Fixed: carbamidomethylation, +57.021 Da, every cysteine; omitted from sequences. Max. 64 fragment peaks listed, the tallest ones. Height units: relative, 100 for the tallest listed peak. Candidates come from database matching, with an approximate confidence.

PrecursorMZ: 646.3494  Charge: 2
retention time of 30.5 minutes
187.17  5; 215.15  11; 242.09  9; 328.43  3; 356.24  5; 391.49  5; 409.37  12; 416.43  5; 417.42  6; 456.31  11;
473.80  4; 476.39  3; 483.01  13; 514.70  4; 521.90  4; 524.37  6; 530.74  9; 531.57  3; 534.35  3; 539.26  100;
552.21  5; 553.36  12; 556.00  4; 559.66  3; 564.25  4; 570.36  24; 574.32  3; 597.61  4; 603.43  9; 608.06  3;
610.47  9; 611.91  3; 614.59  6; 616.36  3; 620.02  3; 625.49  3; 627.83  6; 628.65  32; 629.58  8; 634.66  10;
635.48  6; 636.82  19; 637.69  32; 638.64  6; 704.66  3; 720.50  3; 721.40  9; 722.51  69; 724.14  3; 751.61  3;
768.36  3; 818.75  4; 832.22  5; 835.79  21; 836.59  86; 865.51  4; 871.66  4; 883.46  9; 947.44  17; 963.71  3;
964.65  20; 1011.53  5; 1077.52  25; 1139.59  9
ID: TIIQNPTDQQK(+6) [0.99]
Chemical formula: C48[13C]6H92N16O20 | Calculated monoisotopic mass: 1290.6875 Da | Precursor error: -2.5 ppm | Share of listed intensity explained: 64% | Bonds covered: 9 of 10 | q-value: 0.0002 | Stretches of unproven order: T1-I2
Peak labels:
187.17  5 [a(2)]; 215.15  11 [b(2)]; 242.09  9 [none]; 328.43  3 [none]; 356.24  5 [none]; 391.49  5 [none]; 409.37  12 [y(3)]; 416.43  5 [none]; 417.42  6 [none]; 456.31  11 [b(4)];
473.80  4 [none]; 476.39  3 [none]; 483.01  13 [y(8)++]; 514.70  4 [none]; 521.90  4 [none]; 524.37  6 [y(4)]; 530.74  9 [none]; 531.57  3 [none]; 534.35  3 [none]; 539.26  100 [y(9)++];
552.21  5 [none]; 553.36  12 [b(5)-NH3]; 556.00  4 [none]; 559.66  3 [none]; 564.25  4 [none]; 570.36  24 [b(5)]; 574.32  3 [none]; 597.61  4 [none]; 603.43  9 [none]; 608.06  3 [none];
610.47  9 [none]; 611.91  3 [none]; 614.59  6 [none]; 616.36  3 [none]; 620.02  3 [none]; 625.49  3 [y(5)]; 627.83  6 [none]; 628.65  32 [none]; 629.58  8 [none]; 634.66  10 [none];
635.48  6 [none]; 636.82  19 [none]; 637.69  32 [precursor-H2O++]; 638.64  6 [none]; 704.66  3 [none]; 720.50  3 [none]; 721.40  9 [none]; 722.51  69 [y(6)]; 724.14  3 [none]; 751.61  3 [none];
768.36  3 [b(7)]; 818.75  4 [none]; 832.22  5 [none]; 835.79  21 [none]; 836.59  86 [y(7)]; 865.51  4 [b(8)-H2O]; 871.66  4 [none]; 883.46  9 [b(8)]; 947.44  17 [y(8)-NH3]; 963.71  3 [none];
964.65  20 [y(8)]; 1011.53  5 [b(9)]; 1077.52  25 [y(9)]; 1139.59  9 [b(10)]

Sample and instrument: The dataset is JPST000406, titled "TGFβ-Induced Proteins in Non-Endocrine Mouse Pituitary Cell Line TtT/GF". The sample is from Mus musculus. Experimental condition: strain: TtT/GF; material: cultured cells; silac mix: vehicle (light) and TGFβ (heavy); fraction: fraction 13. enzyme=trypsin. The measurements were made on LTQ Orbitrap. Fragment masses are of low resolution, good to about 0.5 m/z.